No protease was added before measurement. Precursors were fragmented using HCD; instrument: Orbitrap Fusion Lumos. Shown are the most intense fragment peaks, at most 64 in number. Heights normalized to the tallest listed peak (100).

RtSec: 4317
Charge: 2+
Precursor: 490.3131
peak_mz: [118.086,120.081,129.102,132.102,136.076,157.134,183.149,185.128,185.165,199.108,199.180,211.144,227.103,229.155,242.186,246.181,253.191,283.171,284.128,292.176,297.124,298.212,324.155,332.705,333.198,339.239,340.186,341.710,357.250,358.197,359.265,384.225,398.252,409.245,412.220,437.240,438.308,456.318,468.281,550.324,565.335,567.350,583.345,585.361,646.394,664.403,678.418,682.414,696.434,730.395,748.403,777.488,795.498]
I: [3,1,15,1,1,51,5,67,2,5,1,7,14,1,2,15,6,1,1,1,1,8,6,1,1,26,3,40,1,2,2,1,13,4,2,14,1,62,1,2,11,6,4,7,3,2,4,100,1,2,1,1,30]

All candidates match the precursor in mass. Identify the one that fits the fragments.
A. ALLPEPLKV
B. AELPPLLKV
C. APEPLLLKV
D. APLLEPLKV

A
Ion types: b and y; matched: 11 for A, 3 for B, 3 for C and 5 for D.

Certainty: high, 99%
Ions assigned: y1 (118.086); a2 (157.134); internal LP-CO (183.149); b2 (185.128); internal PE-CO (199.108); internal LP (211.144); internal PE (227.103); y2-NH3 (229.155); internal LK (242.186); y2 (246.181); b3 (298.212); internal PEP (324.155); y6-H2O²⁺ (332.705); y6-NH3²⁺ (333.198); internal PLK (339.239); internal LPE (340.186); y6²⁺ (341.710); y3 (359.265); y7²⁺ (398.252); internal LPEP (437.240); y4-H2O (438.308); y4 (456.318); internal EPLK (468.281); internal PEPLK (565.335); y5-H2O (567.350); y5 (585.361); y6-H2O (664.403); y6 (682.414); y7-H2O (777.488); y7 (795.498)